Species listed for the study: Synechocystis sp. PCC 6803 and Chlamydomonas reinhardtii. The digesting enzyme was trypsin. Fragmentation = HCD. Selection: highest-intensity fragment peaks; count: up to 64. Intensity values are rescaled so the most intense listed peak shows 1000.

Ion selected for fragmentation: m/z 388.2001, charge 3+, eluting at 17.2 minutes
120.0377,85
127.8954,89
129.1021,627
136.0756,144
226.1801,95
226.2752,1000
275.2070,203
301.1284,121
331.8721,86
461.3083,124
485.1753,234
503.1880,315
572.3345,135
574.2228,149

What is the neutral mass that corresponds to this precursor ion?
A neutral mass of 1161.578 Da follows from (m/z − 1.00728) × 3.

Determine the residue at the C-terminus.
Lysine, i.e. K.

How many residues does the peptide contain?
Length: 10 residues.

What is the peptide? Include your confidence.
HYDSAQSVKK, probability 0.99

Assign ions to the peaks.
m/z 129.1021: y1-H2O
m/z 503.1880: b4
m/z 485.1753: b4-H2O
m/z 275.2070: y2
m/z 574.2228: b5
m/z 136.0756: imm Y
m/z 572.3345: y5-NH3
m/z 461.3083: y4
m/z 301.1284: b2

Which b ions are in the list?
b2, b4 and b5.